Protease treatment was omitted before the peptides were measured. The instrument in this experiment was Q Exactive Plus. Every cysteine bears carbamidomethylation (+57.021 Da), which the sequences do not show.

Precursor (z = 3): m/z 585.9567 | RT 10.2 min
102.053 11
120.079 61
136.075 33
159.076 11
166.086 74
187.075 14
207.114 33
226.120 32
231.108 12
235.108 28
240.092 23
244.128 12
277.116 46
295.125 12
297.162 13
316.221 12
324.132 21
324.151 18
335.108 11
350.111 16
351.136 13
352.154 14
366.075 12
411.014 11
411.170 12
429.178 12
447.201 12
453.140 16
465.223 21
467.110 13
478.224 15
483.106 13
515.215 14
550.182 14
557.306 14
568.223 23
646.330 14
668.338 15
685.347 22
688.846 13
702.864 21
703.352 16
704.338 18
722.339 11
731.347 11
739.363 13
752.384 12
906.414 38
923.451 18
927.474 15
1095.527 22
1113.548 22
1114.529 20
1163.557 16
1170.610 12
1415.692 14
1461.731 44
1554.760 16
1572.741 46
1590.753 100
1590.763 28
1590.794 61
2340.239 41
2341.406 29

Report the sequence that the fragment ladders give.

Neutral precursor mass: 1754.848 Da, from m/z 585.9567 at charge 3+.

y series, reading in from the C-terminus, initial value water plus a proton (19.018):
y1 166.086: +147.068 = F
y2 295.125: +129.039 = E
y3 352.154: +57.029 = G
y4 465.223: +113.069 = L/I
y6 722.339: +257.116 = possibly A + W, or E + Q (order not shown)
End of the y ladder to MH+: 1033.52 = an unresolved gap

b ladder from the N-terminus, baseline proton = 1.007:
b2 235.108: +234.101 = possibly A + Y, or F + S, or H + P (order not shown)
b4 478.224: +243.116 = possibly D + K, or G + W, or R + S (order not shown)
b6 704.338: +226.114 = possibly E + P (order not shown)
b8 906.414: +202.076 = possibly A + M, or D + S, or T + T (order not shown)
b10 1163.557: +257.143 = possibly E + K, or R + T (order not shown)
b ion 1461.731: +298.174 = an unresolved gap
b ion 1590.763: +129.032 = E
From the final b ion to the whole peptide (MH+ minus water): 147.08 = F

Given the precursor mass, the b ion at 906.414 and the y ion at 722.339 break bonds that are 128.11 apart: K
Given the precursor mass, the b ion at 1163.557 and the y ion at 722.339 break bonds that are 129.03 apart: E
Given the precursor mass, the b ion at 1163.557 and the y ion at 465.223 break bonds that are 128.08 apart: Q

Reading, N- to C-terminus: <234.101><243.116><226.114><202.076>KEQLGEF (unresolved stretches are given as masses). Mass does not tell L from I, so L stands for either.

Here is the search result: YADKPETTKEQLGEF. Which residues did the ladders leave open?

YA weighs 234.100, for the gap of 234.101.
DK weighs 243.122, for the gap of 243.116.
PE weighs 226.095, for the gap of 226.114.
TT weighs 202.095, for the gap of 202.076.
The peptide's calculated mass is 1754.836 Da.

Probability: 99%
Peak annotations:
166.086: y1
120.079: Imm-F
277.116: y2-H2O
1572.741: b14-H2O
1461.731: b13
906.414: b8
136.075: Imm-Y
207.114: a2
235.108: b2
1590.763: b14
465.223: y4
702.864: b12(2+)
704.338: b6
1163.557: b10
478.224: b4
352.154: y3
187.075: int. AD
646.330: b11(2+)
244.128: int. DK
295.125: y2
752.384: y13-H2O(2+)
231.108: b4-NH3(2+)
722.339: y6
731.347: b13(2+)
102.053: Imm-E
159.076: int. AD-CO